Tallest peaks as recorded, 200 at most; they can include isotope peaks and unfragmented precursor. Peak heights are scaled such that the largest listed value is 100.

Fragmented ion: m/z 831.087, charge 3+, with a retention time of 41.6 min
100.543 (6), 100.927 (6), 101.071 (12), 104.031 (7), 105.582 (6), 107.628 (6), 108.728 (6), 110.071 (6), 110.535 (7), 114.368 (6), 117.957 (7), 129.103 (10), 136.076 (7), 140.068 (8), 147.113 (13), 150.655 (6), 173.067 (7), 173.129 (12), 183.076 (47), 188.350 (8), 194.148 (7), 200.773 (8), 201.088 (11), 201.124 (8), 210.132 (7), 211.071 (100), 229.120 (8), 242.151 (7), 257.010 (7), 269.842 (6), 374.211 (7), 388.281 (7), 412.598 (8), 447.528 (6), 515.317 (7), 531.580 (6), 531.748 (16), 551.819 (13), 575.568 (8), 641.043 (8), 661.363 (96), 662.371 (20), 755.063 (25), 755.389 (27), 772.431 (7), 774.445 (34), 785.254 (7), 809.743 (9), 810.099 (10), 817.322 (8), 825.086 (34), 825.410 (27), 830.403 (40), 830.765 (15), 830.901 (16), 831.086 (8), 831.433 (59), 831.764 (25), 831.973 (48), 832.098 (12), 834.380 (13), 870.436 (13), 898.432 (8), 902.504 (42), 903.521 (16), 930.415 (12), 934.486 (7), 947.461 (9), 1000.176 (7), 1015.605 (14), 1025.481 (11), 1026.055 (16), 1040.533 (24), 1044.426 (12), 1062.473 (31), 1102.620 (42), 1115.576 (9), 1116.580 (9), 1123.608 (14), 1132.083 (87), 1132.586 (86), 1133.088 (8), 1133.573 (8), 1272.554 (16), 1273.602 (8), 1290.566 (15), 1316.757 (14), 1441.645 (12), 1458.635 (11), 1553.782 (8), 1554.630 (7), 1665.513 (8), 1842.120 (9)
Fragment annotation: 147.113 (y1 +K), 661.363 (y6), 774.445 (y7 +L), 902.504 (y8 +Q), 1015.605 (y9 +L), 1102.620 (y10 +S), 551.819 (y10^2), 772.431 (y14^2), 1026.055 (y18^2), 1132.083 (y20^2 +PD), 755.063 (y20^3), 1290.566 (b11), 129.103 (y1-H2O), 211.071 (b2-H2O), 817.322 (b7-H2O), 1044.426 (b9-H2O), 1272.554 (b11-H2O), 1458.635 (b13-H2O), 201.088 (a2), 825.086 (precursor-H2O^3), 825.410 (precursor-NH3^3), 831.086 (precursor^3), 173.129 (int(SL-CO)), 201.124 (int(SL)), 229.120 (int(LD)), 242.151 (int(LQ)), 101.071 (Imm-Q), 110.071 (Imm-H), 662.371 (y6 M+1), 1132.586 (y20^2 M+1), 1133.088 (y20^2 M+2)
Best match: [Acetyl]-DAPDHQELNLDVSLQLPSRSSK
Confidence: probable, 90%
Backbone bonds with an ion: 10 of 21 | Source protein: Complement C3 (C3, P01024) | Residues: 1285-1306 | Observed mass: 2490.239 Da | Residues whose order the peaks leave open: D1-A2, P3-D4, H5-L8, N9-D11, P17-S21

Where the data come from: The sample is from Homo sapiens. Digest: trypsin. Fragmentation: HCD.